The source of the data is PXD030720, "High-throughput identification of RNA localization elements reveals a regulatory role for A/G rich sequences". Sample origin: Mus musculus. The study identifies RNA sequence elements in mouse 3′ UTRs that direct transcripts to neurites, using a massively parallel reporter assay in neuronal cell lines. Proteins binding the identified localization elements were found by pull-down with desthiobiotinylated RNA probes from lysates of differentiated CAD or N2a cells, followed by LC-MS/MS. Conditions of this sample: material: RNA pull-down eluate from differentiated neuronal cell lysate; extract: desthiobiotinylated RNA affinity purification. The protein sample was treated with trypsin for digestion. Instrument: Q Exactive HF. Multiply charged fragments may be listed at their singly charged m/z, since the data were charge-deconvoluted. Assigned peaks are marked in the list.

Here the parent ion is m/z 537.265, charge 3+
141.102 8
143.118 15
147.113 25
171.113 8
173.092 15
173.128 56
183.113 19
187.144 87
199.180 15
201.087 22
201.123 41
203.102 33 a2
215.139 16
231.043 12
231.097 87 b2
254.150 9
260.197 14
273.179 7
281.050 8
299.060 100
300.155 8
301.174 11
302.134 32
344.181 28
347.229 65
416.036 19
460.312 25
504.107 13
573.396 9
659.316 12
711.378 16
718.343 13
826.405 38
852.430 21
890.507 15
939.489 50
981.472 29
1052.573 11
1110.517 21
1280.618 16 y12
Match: ETVEAYEAALGVAMR - 50%